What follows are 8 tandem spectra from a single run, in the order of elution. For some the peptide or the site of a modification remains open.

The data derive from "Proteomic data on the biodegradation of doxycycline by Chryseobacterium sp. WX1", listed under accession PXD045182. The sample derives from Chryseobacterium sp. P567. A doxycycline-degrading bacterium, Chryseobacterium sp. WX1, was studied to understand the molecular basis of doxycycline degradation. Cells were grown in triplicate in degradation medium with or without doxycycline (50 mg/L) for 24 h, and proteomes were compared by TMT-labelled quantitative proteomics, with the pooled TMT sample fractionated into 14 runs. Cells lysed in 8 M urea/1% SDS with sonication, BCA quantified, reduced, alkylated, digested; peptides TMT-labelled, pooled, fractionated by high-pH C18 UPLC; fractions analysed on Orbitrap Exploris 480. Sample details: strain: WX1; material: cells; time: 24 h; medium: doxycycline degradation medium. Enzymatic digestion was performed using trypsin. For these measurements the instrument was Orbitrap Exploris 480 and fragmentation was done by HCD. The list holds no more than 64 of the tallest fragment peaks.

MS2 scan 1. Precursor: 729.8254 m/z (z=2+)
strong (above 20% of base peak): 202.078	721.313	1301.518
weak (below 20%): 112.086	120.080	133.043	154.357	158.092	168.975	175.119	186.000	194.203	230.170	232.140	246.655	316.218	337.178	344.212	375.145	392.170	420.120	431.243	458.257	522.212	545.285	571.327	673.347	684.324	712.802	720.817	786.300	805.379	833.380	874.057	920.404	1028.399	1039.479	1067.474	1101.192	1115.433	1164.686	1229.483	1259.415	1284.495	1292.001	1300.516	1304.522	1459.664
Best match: (tmt)-NSNQC(cam)SFC(cam)GR - secure
Molecular formula: C54[13C]4H92N19[15N]O20S2 | Error: +1.4 ppm
Identified fragments: y(1) at 175.119, y(2) at 232.140, y(3) at 392.170, y(6) at 786.300, y(8) at 1028.399, y(9) at 1115.433, b(1) at 344.212, b(2) at 431.243, b(3) at 545.285, b(4) at 673.347, b(5) at 833.380, b(6) at 920.404, b(7) at 1067.474, y(1)-17 at 158.092, y(3)-17 at 375.145, y(4)-17 at 522.212, a(1) at 316.218, a(5) at 805.379, a(7) at 1039.479, p-18^2+ at 720.817, p-17^2+ at 721.313, imm R-17 at 112.086, imm F at 120.080, imm C(cam) at 133.043, tag ion at 230.170

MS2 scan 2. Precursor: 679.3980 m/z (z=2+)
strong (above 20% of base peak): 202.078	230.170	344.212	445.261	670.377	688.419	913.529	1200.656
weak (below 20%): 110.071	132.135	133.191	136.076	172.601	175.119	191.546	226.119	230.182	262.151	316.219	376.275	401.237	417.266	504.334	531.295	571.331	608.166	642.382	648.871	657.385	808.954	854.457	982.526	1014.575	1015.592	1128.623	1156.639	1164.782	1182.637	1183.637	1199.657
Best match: (tmt)-NTPQPSQK(tmt) - favoured
Identified fragments: y(1) at 376.275, y(2) at 504.334, y(4) at 688.419, y(6) at 913.529, y(7) at 1014.575, b(1) at 344.212, b(2) at 445.261, b(4) at 670.377, b(6) at 854.457, a(1) at 316.219, a(2) at 417.266, internal PQ at 226.119, tag ion at 230.170

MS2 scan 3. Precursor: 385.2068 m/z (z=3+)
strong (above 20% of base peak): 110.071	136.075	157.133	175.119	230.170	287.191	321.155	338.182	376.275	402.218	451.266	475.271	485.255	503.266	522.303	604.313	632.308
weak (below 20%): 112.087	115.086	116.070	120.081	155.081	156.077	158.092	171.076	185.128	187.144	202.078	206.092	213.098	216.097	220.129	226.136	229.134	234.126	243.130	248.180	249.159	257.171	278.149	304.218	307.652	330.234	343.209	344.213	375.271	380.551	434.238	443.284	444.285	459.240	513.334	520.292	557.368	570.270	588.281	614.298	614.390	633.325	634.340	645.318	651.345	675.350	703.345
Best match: (tmt)-GDTEAIYR - secure
Molecular formula: C47[13C]4H81N12[15N]O17 | Error: +0.7 ppm
Identified fragments: y(1) at 175.119, y(2) at 338.182, y(3) at 451.266, y(3)^2+ at 226.136, y(4) at 522.303, y(5) at 651.345, b(1) at 287.191, b(2) at 402.218, b(3) at 503.266, b(4) at 632.308, b(5) at 703.345, y(1)-17 at 158.092, y(2)-17 at 321.155, y(3)-17 at 434.238, b(3)-18 at 485.255, b(4)-18 at 614.298, a(3) at 475.271, a(4) at 604.313, a(5) at 675.350, internal AI-28 at 157.133, internal AI at 185.128, imm R-17 at 112.087, imm Y at 136.075, tag ion at 230.170

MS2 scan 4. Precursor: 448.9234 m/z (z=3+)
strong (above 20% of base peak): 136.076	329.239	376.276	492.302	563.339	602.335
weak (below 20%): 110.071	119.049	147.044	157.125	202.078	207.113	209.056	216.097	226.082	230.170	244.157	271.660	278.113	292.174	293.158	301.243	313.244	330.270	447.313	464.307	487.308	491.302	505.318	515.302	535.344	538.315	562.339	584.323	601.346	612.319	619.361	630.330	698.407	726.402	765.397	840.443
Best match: (tmt)-VYAYNEK(tmt) - probable
Molecular formula: C57[13C]8H99N11[15N]2O17 | Error: -0.5 ppm
Identified fragments: y(1) at 376.276, y(2) at 505.318, y(3) at 619.361, b(1) at 329.239, b(2) at 492.302, b(3) at 563.339, b(4) at 726.402, b(5) at 840.443, y(2)-18 at 487.308, y(2)-18^2+ at 244.157, y(3)-18 at 601.346, y(3)-17 at 602.335, y(4)-17 at 765.397, a(1) at 301.243, a(2) at 464.307, a(3) at 535.344, a(4) at 698.407, internal YN at 278.113, imm Y at 136.076, tag ion at 230.170

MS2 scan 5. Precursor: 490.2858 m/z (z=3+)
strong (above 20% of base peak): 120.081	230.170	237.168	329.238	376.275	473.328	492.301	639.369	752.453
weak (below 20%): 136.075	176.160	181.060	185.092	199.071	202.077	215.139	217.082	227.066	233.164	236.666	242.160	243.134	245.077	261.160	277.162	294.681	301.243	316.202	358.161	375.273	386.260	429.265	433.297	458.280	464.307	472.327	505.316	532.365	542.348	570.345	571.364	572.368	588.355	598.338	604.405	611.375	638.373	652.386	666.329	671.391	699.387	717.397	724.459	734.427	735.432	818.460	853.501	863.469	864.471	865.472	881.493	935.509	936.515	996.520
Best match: (tmt)-VYFLEDPK(tmt) - probable
Molecular formula: C65[13C]8H111N11[15N]2O18 | Error: -1.6 ppm
Identified fragments: y(1) at 376.275, y(2) at 473.328, y(2)^2+ at 237.168, y(3) at 588.355, y(3)^2+ at 294.681, y(4) at 717.397, b(1) at 329.238, b(2) at 492.301, b(3) at 639.369, b(4) at 752.453, b(5) at 881.493, b(6) at 996.520, y(3)-18 at 570.345, y(4)-18 at 699.387, a(1) at 301.243, a(2) at 464.307, a(3) at 611.375, a(4) at 724.459, a(5) at 853.501, internal LE-28 at 215.139, internal ED-28 at 217.082, internal ED-18 at 227.066, internal FL-28 at 233.164, internal LE at 243.134, internal ED at 245.077, internal FL at 261.160, internal LED at 358.161, imm F at 120.081, imm Y at 136.075, tag ion at 230.170

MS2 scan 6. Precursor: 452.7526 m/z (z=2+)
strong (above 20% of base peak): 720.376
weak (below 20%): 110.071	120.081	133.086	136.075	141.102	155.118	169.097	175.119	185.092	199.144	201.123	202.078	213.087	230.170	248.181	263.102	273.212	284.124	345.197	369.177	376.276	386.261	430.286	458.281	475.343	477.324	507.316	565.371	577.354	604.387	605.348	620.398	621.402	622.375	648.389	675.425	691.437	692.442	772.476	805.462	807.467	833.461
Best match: not identified

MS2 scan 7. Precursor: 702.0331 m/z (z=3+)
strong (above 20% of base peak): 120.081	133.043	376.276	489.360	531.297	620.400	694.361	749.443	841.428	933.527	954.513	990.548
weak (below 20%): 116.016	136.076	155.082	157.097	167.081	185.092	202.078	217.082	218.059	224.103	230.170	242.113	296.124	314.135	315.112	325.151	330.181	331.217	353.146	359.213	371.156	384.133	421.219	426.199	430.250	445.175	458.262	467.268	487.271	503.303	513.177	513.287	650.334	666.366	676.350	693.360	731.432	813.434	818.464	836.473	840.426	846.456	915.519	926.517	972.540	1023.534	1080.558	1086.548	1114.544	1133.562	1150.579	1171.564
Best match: (tmt)-EATYFIC(cam)GPSEMIK(tmt) - secure
Molecular formula: C89[13C]8H152N18[15N]2O27S2 | Error: -0.6 ppm
Identified fragments: y(1) at 376.276, y(2) at 489.360, y(3) at 620.400, y(4) at 749.443, y(5) at 836.473, y(6) at 933.527, y(6)^2+ at 467.268, y(7) at 990.548, y(8) at 1150.579, b(1) at 359.213, b(2) at 430.250, b(3) at 531.297, b(4) at 694.361, b(5) at 841.428, b(6) at 954.513, b(7) at 1114.544, b(8) at 1171.564, y(4)-18 at 731.432, y(5)-18 at 818.464, y(6)-18 at 915.519, y(6)-18^2+ at 458.262, y(7)-18 at 972.540, y(8)-17 at 1133.562, b(3)-18 at 513.287, b(4)-18 at 676.350, a(1) at 331.217, a(3) at 503.303, a(4) at 666.366, a(5) at 813.434, a(6) at 926.517, a(7) at 1086.548, internal GP at 155.082, internal PS-28 at 157.097, internal PS-18 at 167.081, internal PS at 185.092, internal SE at 217.082, internal C(cam)G at 218.059, internal GPS-18 at 224.103, internal GPS at 242.113, internal PSE-18 at 296.124, internal PSE at 314.135, internal C(cam)GP at 315.112, internal GPSE at 371.156, internal PSEM at 445.175, imm F at 120.081, imm C(cam) at 133.043, imm Y at 136.076, tag ion at 230.170

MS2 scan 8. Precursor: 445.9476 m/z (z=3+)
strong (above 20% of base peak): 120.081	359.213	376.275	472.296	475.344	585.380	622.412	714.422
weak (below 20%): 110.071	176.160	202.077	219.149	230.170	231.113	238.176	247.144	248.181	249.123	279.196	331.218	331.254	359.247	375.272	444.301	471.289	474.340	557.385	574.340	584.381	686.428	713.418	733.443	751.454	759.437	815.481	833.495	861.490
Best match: (tmt)-ELIEFVK(tmt) - probable
Molecular formula: C58[13C]8H108N10[15N]2O16 | Error: -0.4 ppm
Identified fragments: y(1) at 376.275, y(2) at 475.344, y(2)^2+ at 238.176, y(3) at 622.412, y(4) at 751.454, b(1) at 359.213, b(2) at 472.296, b(3) at 585.380, b(4) at 714.422, b(5) at 861.490, y(1)-17 at 359.247, y(4)-18 at 733.443, a(1) at 331.218, a(2) at 444.301, a(3) at 557.385, a(4) at 686.428, a(5) at 833.495, internal FV-28 at 219.149, internal FV at 247.144, imm F at 120.081, tag ion at 230.170